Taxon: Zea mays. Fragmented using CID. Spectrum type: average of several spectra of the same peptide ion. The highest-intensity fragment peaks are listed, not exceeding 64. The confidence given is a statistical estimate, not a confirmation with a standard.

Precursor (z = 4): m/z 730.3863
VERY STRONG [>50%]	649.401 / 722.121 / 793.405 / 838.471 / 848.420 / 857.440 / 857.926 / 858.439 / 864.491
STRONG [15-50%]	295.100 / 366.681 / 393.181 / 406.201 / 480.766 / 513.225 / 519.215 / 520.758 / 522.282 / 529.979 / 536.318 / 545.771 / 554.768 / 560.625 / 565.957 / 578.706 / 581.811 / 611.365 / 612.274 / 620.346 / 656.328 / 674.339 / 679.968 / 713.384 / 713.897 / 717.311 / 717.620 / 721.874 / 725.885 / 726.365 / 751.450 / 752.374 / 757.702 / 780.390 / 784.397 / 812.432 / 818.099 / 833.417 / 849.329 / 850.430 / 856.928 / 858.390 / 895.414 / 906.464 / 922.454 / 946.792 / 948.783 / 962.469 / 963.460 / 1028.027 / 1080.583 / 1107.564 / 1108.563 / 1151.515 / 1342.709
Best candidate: KFFLLTNNEVQC[Carbamidomethyl]WSISLLHDINVK, probability 0.90
Elemental formula: C134H208N34O37S
Order not shown by the fragments: K1-L4, T6-N7, N8-E9, Q11-L17, L18-K24
Annotation: b3-NH3 (406.20); b8-H2O²⁺ (480.77); b4 (536.32); b9-NH3²⁺ (545.77); b5 (649.40); precursor-H2O⁴⁺ (725.89); y13-NH3²⁺ (784.40); y7 (838.47); y14-NH3²⁺ (848.42); y14²⁺ (856.93); y14²⁺ 13C (857.44); b7 (864.49); y15²⁺ (906.46); y16-NH3²⁺ (962.47); y17²⁺ (1028.03); b9 (1107.56); b9 13C (1108.56)